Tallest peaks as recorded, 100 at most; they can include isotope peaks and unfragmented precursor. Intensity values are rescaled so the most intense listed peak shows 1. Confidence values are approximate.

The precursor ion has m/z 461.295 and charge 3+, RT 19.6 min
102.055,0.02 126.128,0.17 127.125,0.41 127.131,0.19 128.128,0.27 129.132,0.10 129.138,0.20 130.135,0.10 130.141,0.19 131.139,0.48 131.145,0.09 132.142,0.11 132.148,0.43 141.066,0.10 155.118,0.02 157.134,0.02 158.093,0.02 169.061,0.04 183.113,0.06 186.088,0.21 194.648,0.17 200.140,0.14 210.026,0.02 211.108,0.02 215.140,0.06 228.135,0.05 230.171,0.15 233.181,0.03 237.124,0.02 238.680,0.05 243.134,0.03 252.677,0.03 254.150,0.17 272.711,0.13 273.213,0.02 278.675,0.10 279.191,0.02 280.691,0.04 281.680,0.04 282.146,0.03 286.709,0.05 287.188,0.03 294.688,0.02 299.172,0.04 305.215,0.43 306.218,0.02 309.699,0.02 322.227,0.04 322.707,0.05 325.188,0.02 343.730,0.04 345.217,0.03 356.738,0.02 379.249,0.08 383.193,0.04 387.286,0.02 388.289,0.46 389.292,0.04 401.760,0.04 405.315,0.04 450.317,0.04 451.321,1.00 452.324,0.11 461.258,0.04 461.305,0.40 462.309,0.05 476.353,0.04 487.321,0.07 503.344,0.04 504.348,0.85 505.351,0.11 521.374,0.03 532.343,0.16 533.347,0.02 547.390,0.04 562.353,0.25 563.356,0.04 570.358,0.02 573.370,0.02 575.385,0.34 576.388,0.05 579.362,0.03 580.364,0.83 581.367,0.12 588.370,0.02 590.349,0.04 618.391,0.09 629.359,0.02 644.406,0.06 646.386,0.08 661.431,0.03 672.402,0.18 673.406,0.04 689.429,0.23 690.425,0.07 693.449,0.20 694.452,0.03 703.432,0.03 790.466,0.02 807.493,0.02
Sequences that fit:
1. AK(+304.21)ANLEK(+304.21)	highly likely
Mods: a TMTpro tag on K2 and a TMTpro tag on K7
Theoretical neutral mass: 1380.8586 Da
Bonds covered: 5 of 6
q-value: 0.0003
Neutral mass: 1380.863 Da
Stretches of unproven order: A1-K2
Labelled peaks: 451.321 (y1), 580.364 (y2), 693.449 (y3), 807.493 (y4), 504.348 (b2), 252.677 (b2 2+), 575.385 (b3), 689.429 (b4), 345.217 (b4 2+), 401.760 (b5 2+), 562.353 (y2-H2O), 281.680 (y2-H2O 2+), 790.466 (y4-NH3), 487.321 (b2-NH3), 279.191 (b3-H2O 2+), 672.402 (b4-NH3), 476.353 (a2), 547.390 (a3), 661.431 (a4), 158.093 (internal AN-CO), 186.088 (internal AN), 200.140 (internal NL-CO), 215.140 (internal LE-CO), 228.135 (internal NL), 243.134 (internal LE), 299.172 (internal ANL), 618.391 (internal K(+304.21)AN), 102.055 (imm E), 305.215 (intact tag), 126.128 (reporter ion), 127.125 (reporter ion), 127.131 (reporter ion), 128.128 (reporter ion), 129.132 (reporter ion), 129.138 (reporter ion), 130.135 (reporter ion), 130.141 (reporter ion), 131.139 (reporter ion), 131.145 (reporter ion), 132.142 (reporter ion), 132.148 (reporter ion), 306.218 (intact tag iso1), 452.324 (y1 iso1), 505.351 (b2 iso1), 563.356 (y2-H2O iso1), 576.388 (b3 iso1), 581.367 (y2 iso1), 673.406 (b4-NH3 iso1), 694.452 (y3 iso1)

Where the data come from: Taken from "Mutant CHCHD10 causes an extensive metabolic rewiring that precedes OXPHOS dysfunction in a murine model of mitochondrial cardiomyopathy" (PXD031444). Species sampled: Mus musculus. Experimental condition: material: heart. Protease for the digest: trypsin. Instrument: Orbitrap Fusion Lumos (fragmentation by HCD).